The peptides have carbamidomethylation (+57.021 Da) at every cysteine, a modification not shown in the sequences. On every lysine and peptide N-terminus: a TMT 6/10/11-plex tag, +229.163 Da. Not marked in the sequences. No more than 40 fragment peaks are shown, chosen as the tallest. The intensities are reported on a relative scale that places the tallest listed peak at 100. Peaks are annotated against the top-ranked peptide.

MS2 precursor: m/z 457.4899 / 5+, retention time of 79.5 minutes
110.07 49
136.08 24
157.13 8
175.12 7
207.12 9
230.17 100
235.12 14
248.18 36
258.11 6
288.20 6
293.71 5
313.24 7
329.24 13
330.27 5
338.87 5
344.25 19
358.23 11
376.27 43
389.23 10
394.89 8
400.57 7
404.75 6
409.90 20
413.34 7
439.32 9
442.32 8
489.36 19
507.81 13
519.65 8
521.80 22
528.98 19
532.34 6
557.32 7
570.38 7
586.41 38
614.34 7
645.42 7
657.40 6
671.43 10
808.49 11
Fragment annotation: 376.27 y1; 489.36 y2; 586.41 y3; 293.71 y3^2; 329.24 b1; 442.32 b2; 570.38 b3; 671.43 b4; 808.49 b5; 404.75 b5^2; 521.80 b7^2; 557.32 b8^2; 614.34 b9^2; 409.90 b9^3; 528.98 b10^3; 207.12 internal HP-28; 235.12 internal HP; 110.07 immonium H; 230.17 tag ion
Ranking:
1) VIQTHPHANKLPLK (high, 99%)
PTMs: only the fixed ones
Formula: C97[13C]12H182N25[15N]3O24
Theoretical neutral mass: 2282.4195 Da
Share of listed intensity explained: 65%
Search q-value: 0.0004
Taxon: Mus musculus
Measured neutral mass: 2282.413 Da
Residues whose order the peaks leave open: P6-H7

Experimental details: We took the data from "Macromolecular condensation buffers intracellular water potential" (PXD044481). The sample was sourced from Mus musculus. Sample details: material: primary lung fibroblasts; tmt channels: control, hypoosmotic, hyperosmotic, low temperature, high temperature (duplicates) mixed in one run. Proteins were subjected to digestion with trypsin. Acquired on Q Exactive with HCD.